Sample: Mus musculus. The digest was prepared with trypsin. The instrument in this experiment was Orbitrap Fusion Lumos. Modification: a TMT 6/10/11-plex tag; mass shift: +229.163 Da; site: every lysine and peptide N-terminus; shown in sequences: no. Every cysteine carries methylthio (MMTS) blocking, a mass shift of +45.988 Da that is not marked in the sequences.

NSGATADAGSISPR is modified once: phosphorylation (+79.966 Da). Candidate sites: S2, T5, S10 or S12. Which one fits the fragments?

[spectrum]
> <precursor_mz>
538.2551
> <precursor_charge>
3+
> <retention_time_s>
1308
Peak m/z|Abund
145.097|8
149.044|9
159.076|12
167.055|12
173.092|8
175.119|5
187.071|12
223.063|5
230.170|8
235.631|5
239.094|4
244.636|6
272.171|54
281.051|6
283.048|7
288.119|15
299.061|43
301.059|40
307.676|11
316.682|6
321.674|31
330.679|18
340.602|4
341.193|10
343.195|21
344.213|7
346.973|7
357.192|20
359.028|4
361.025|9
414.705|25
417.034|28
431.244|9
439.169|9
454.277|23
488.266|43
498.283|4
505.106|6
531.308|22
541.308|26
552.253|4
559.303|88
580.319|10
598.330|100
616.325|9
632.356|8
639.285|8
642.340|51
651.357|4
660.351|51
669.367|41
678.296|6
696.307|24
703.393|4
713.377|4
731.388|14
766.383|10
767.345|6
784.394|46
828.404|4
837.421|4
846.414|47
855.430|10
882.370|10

Checked against y3 at 439.169 and y4 at 552.253: S12 fits, no fit for S10. Placement on S12 fits b5 at 660.351, y6 at 696.307 and b7 at 846.414; placement on T5 does not. It is S12, and not S2, that fits b4 at 559.303, b5 at 660.351 and b7 at 846.414. Site: S12. Peptide: NSGATADAGSIS[Phospho]PR.

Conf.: 99%
Ion assignments:
int(AT-CO) 145.097
int(AD-CO) 159.076
int(AT) 173.092
y1 175.119
int(AD) 187.071
intact tag 230.170
y2 272.171
int(TAD) 288.119
y3-H3PO4 341.193
b1 344.213
b2 431.244
y3 439.169
y4-H3PO4 454.277
b3 488.266
a4 531.308
y5-H3PO4 541.308
y4 552.253
b4 559.303
y6-H3PO4 598.330
a5 632.356
y5 639.285
b5-H2O 642.340
b5 660.351
y7-H3PO4 669.367
y6-H2O 678.296
y6 696.307
a6 703.393
b6-H2O 713.377
b6 731.388
y7 767.345
y8-H3PO4 784.394
b7-H2O 828.404
b7 846.414
y9-H3PO4 855.430
y8 882.370